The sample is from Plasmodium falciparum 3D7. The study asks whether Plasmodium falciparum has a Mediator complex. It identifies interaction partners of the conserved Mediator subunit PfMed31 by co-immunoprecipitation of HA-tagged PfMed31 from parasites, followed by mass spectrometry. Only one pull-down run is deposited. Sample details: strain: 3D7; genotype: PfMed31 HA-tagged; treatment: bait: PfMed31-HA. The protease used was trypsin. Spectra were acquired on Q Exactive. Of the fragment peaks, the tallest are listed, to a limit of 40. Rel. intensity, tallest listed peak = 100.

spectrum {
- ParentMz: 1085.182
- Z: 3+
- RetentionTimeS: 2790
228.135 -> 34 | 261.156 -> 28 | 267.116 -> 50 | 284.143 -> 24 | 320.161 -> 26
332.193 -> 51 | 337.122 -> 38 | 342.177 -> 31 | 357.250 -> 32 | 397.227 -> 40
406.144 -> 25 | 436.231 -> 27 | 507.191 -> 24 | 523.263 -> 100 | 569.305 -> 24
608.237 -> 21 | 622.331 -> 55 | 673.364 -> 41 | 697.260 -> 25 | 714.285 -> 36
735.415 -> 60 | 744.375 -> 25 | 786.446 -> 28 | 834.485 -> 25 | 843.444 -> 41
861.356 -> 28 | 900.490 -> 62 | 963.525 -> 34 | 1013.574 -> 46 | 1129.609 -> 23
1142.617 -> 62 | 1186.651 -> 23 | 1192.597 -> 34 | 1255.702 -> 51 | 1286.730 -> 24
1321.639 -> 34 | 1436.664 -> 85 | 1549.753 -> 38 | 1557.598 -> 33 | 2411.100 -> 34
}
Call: (+42.01)-MYSTTNDKSENEDLNDVIEININNIANK
P(correct): 90%
Mods: acetylation on the N-terminus
Share of listed intensity explained: 36%
Cleavages seen: 10 of 27
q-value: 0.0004
Source protein: Mediator of RNA polymerase II transcription subunit 8, putative (PF3D7_0411100, Q9U0H7)
Location: 2-29
Order not shown by the fragments: M1-Y2, S3-D13, L14-V17, N23-I25, N27-K28
Marked peaks: y2 (261.156); y3 (332.193); b2 (337.122); internal-NIN (342.177); b3-H2O (406.144); b4-H2O (507.191); b5-H2O (608.237); y6 (673.364); y7 (786.446); y8 (900.490); y9 (1013.574); y10 (1142.617); y11 (1255.702); b13 (1557.598)